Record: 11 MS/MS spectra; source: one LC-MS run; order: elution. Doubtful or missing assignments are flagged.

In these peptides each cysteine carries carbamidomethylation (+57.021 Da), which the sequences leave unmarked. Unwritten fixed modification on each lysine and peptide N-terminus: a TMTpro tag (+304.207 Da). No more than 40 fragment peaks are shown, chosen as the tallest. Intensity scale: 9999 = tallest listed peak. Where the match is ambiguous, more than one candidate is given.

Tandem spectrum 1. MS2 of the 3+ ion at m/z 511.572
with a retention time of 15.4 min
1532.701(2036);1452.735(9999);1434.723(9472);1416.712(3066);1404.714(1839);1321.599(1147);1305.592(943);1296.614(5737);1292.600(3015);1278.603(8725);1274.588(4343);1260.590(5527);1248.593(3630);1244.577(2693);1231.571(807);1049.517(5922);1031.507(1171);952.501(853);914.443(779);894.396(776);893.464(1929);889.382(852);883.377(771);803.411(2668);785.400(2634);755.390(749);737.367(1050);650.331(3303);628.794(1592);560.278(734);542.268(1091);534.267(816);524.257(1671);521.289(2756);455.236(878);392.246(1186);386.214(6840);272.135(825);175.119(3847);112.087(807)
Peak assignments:
175.119  y1
386.214  y3
883.377  y7
392.246  b1
521.289  b2
650.331  b3
737.367  b4
893.464  b5
272.135  y2-NH3
455.236  y4-H3PO4
542.268  y5-H3PO4
785.400  y7-H3PO4
914.443  y8-H3PO4
1049.517  b7-H3PO4
1532.701  prec
112.087  immonium R-NH3
Proposed peptides:
1. SEESRSS(ph)PNR, probability 90%
2. SEESRS(ph)SPNR, probability 5%
The peaks do not settle the modification site.
Formula: C51[13C]7H99N18[15N]2O26P
Calculated mass: 1531.6953 Da
Matched intensity: 33%

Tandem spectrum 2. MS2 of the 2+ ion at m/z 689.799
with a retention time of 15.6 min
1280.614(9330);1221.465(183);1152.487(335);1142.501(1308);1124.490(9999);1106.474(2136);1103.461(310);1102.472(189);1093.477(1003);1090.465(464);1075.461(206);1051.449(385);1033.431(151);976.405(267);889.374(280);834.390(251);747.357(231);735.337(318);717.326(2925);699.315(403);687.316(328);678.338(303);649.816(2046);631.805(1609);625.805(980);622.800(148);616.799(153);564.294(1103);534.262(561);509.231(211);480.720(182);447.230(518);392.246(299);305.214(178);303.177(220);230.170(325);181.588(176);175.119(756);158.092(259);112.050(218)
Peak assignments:
175.119  y1
303.177  y3
447.230  y5
534.262  y6
392.246  b1
564.294  b3
678.338  b5
158.092  y1-NH3
717.326  y9-H3PO4
889.374  y11-H3PO4
747.357  b6-H3PO4
834.390  b7-H3PO4
305.214  cleaved tag
Proposed peptides:
1. SGDGGS(ph)SGSGAR, probability 98%
Formula: C43[13C]7H85N16[15N]2O25P
Calculated mass: 1377.5846 Da
Matched intensity: 19%

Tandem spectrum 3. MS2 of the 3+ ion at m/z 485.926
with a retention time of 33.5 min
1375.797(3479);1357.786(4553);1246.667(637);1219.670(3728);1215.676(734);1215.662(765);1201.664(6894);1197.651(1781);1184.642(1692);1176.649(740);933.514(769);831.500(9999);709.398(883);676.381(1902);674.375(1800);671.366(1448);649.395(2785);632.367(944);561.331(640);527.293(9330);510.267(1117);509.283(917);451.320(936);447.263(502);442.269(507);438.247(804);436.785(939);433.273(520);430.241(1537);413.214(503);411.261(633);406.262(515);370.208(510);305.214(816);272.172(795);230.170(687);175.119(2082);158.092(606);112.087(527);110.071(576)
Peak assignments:
175.119  y1
430.241  y4
527.293  y5
406.262  b1
649.395  b3
158.092  y1-NH3
413.214  y4-NH3
509.283  y5-H2O
510.267  y5-NH3
709.398  y7-H3PO4
632.367  b3-NH3
831.500  b5-H3PO4
112.087  immonium R-NH3
305.214  cleaved tag
Proposed peptides:
1. TSRVT(ph)PPASR, probability 99%
Formula: C52[13C]7H104N17[15N]2O21P
Calculated mass: 1454.7567 Da
Matched intensity: 46%

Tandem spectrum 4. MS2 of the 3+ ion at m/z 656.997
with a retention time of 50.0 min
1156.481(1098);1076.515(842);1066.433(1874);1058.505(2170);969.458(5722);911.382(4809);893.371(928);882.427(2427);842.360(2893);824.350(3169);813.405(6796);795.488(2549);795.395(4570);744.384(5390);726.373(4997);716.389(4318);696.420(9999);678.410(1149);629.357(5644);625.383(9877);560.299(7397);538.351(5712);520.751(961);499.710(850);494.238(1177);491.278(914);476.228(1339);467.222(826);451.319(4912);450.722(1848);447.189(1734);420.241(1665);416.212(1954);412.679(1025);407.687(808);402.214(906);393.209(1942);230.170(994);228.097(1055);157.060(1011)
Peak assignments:
451.319  y1
538.351  y2
625.383  y3
696.420  y4
795.488  y5
420.241  b1
491.278  b2
842.360  b5
678.410  y4-H2O
560.299  b3-H3PO4
744.384  b5-H3PO4
824.350  b5-H2O
911.382  b6-H2O
1076.515  b9-H3PO4
1156.481  b9-H2O
Proposed peptides:
1. DAS(ph)PSSSSAVASSK, probability 99%
Formula: C66[13C]14H136N17[15N]4O33P
Calculated mass: 1967.9698 Da
Matched intensity: 52%

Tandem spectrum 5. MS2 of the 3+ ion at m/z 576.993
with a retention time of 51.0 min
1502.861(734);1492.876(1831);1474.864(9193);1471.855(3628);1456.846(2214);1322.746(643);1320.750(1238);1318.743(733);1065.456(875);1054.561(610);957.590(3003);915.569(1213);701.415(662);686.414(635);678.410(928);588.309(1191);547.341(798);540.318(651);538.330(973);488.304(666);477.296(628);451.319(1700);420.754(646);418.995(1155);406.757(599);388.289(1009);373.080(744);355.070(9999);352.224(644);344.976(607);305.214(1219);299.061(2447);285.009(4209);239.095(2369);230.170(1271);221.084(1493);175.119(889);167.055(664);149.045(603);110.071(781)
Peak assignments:
451.319  y1
352.224  b3++
420.754  b4++
477.296  b5++
678.410  y4-H3PO4
686.414  b3-NH3
540.318  b7-H3PO4++
110.071  immonium H
305.214  cleaved tag
Proposed peptides:
1. RIEHLGS(ph)TK, probability 80%
2. RIEHLGST(ph)K, probability 5%
The peaks do not settle the modification site.

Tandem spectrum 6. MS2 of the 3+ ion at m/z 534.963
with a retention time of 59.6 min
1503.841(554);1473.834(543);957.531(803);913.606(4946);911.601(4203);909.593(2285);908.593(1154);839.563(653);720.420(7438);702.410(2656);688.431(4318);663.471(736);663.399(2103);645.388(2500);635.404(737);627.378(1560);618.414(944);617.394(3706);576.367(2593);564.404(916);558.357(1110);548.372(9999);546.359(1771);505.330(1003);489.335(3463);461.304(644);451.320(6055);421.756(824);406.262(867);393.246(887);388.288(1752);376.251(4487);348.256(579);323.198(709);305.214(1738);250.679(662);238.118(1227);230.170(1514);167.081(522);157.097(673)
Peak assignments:
451.320  y1
548.372  y2
376.251  b1
489.335  b2
576.367  b3
663.399  b4
720.420  b5
617.394  y3-H3PO4
688.431  y4-H3PO4
393.246  y5-H3PO4++
421.756  y6-H3PO4++
558.357  b3-H2O
645.388  b4-H2O
702.410  b5-H2O
957.531  b8-H3PO4
348.256  a1
635.404  a4
305.214  cleaved tag
Proposed peptides:
1. ALSSGPAS(ph)PK, probability 99%
Formula: C55[13C]14H118N13[15N]4O23P
Calculated mass: 1601.8675 Da
Matched intensity: 65%

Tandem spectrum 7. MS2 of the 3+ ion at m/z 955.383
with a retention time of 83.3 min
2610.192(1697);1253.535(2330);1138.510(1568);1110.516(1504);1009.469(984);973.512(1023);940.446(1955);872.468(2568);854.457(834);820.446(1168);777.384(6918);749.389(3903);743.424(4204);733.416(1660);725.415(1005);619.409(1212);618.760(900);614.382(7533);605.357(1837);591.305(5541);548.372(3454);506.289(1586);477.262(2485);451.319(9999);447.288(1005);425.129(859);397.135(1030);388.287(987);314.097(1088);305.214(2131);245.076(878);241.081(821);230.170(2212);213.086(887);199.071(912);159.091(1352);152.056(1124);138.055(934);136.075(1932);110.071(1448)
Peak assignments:
451.319  y1
614.382  y2
743.424  y3
872.468  y4
973.512  y5
477.262  b2
591.305  b3
777.384  b4
940.446  b5
725.415  y3-H2O
854.457  y4-H2O
1009.469  b6-H3PO4
1138.510  b7-H3PO4
1253.535  b8-H3PO4
749.389  a4
245.076  internal ED
136.075  immonium Y
159.091  immonium W
305.214  cleaved tag
Proposed peptides:
1. GDNWYS(ph)EDEDT(ph)DTEEYK, probability 98%
Formula: C104[13C]14H170N22[15N]4O52P2
Calculated mass: 2863.1284 Da
Matched intensity: 68%

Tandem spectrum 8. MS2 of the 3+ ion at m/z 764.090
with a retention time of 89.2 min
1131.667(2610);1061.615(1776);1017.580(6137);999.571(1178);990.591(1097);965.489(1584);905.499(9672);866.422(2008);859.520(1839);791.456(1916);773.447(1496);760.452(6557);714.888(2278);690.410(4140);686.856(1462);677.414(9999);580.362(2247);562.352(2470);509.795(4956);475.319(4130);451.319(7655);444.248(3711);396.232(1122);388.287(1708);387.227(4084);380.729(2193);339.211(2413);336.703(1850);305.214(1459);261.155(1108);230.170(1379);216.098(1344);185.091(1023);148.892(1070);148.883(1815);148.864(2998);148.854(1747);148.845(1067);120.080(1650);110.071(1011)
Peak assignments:
451.319  y1
580.362  y2
677.414  y3
339.211  y3++
475.319  b2
562.352  b3
690.410  b4
791.456  b5
905.499  b6
1131.667  b8
760.452  y4-H3PO4
380.729  y4-H3PO4++
859.520  y5-H3PO4
1061.615  y7-H3PO4
773.447  b5-H2O
216.098  internal SQ
305.214  cleaved tag
Proposed peptides:
1. GISQTNLITTVT(ph)PEK, probability 99%
Formula: C85[13C]14H171N20[15N]4O34P
Calculated mass: 2289.2478 Da
Matched intensity: 57%

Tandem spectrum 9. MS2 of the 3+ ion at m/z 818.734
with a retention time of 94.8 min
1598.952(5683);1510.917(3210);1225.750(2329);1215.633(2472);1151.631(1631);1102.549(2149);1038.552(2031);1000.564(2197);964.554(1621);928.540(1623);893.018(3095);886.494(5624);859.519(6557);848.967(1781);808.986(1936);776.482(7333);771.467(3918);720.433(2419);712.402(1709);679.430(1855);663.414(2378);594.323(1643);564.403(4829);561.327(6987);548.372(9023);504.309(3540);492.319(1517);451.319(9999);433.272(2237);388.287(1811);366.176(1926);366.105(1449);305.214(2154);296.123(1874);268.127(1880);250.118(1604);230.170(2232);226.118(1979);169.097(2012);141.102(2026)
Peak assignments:
451.319  y1
564.403  y2
679.430  y3
776.482  y4
433.272  b2
504.309  b3
561.327  b4
771.467  b6
886.494  b7
859.519  y5-H3PO4
1102.549  b9-H3PO4
1215.633  b10-H3PO4
226.118  internal AGP
366.105  internal PST(ph)
305.214  cleaved tag
Proposed peptides:
1. GAAGPLDM(ox)S(ph)LPST(ph)PDIK, probability 70%
2. GAAGPLDM(ox)SLPS(ph)T(ph)PDIK, probability 20%
3. GAAGPLDM(ox)S(ph)LPS(ph)TPDIK, probability 10%
The peaks do not settle the modification site.

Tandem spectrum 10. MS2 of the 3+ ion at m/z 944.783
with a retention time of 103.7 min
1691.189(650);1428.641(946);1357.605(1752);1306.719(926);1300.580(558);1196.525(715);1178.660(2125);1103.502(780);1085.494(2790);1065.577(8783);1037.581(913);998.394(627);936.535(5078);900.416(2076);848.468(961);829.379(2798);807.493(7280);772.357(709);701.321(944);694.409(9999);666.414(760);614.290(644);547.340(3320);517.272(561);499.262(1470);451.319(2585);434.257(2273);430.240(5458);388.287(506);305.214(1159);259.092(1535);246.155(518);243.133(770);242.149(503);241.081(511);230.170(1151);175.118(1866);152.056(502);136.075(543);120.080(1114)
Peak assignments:
175.118  y1
246.155  y2
430.240  y4
998.394  y10
434.257  b1
547.340  b2
694.409  b3
807.493  b4
936.535  b5
1065.577  b6
1178.660  b7
1306.719  b8
499.262  y5-H3PO4
614.290  y6-H3PO4
701.321  y7-H3PO4
772.357  y8-H3PO4
829.379  y9-H3PO4
900.416  y10-H3PO4
1085.494  y12-H3PO4
1300.580  y14-H3PO4
1357.605  y15-H3PO4
1428.641  y16-H3PO4
666.414  a3
1037.581  a6
241.081  internal EE-H2O
242.149  internal IQ
243.133  internal IE
259.092  internal EE
120.080  immonium F
305.214  cleaved tag
Proposed peptides:
1. ELFIEEIQAGSQGQAGASDS(ph)PSAR, probability 95%
Formula: C110[13C]7H188N31[15N]2O46P
Calculated mass: 2831.3299 Da
Matched intensity: 89%

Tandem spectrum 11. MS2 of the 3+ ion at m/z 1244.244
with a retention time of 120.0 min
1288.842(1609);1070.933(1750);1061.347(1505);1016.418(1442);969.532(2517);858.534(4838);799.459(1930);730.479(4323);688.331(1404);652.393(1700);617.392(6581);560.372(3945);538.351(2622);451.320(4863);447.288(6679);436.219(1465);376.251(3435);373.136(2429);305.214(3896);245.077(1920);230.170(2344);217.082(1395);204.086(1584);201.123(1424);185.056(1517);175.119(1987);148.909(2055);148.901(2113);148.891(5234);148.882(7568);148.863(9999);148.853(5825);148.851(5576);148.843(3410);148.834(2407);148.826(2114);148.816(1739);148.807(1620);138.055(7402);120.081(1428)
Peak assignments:
451.320  y1
538.351  y2
652.393  y3
799.459  y4
376.251  b1
447.288  b2
560.372  b3
617.392  b4
730.479  b5
858.534  b6
969.532  y6-CH4SO
373.136  internal DEQ
120.081  immonium F
305.214  cleaved tag
Proposed peptides:
1. AALGLQDS(ph)DDEDAAVDIDEQIESM(ox)FNSK, probability 45%
2. AALGLQDSDDEDAAVDIDEQIES(ph)M(ox)FNSK, probability 45%
The peaks do not settle the modification site.

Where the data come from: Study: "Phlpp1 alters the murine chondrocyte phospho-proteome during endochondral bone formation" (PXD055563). The sample was obtained from Mus musculus. Conditions of this sample: material: chondrocytes; extract: phosphopeptide enriched (Fe-NTA); fraction: 03. The proteins were cleaved with trypsin. Spectra were acquired on Orbitrap Fusion Lumos.